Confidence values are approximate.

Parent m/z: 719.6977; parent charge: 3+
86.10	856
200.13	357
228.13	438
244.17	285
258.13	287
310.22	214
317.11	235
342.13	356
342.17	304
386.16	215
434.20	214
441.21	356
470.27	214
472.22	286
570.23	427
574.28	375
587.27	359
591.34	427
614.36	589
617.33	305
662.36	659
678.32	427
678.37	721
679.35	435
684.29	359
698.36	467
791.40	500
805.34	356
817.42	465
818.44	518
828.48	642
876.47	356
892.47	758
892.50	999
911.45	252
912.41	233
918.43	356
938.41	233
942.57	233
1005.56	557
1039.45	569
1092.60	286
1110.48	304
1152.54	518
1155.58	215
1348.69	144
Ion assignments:
591.34 → y5
678.37 → y6
892.50 → y8
1005.56 → y9
228.13 → b2
342.17 → b3
1039.45 → b9
1152.54 → b10
574.28 → y5-NH3
614.36 → y6-CH4SO
828.48 → y8-CH4SO
1348.69 → b12-H2O
200.13 → a2
342.13 → int(PED)
570.23 → int(PEDID)
86.10 → L/I immonium
Proposed peptides:
1. NLNPEDIDQLITISGM[Oxidation]VIR [90%]
Formula: C92H157N25O32S; Monoisotopic mass: 2156.1147 Da; Intensity explained: 44%; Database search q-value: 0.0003; Measured neutral mass: 2156.071 Da; Order not shown by the fragments: N1-L2, P4-Q9, T12-I13, G15-R19

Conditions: The sample was obtained from Homo sapiens. The sample: strain: 201B7 induced pluripotent stem cell line (passage 32); material: cell lysate tryptic digest. Digestion of the proteins employed trypsin. These spectra were measured on TripleTOF 5600.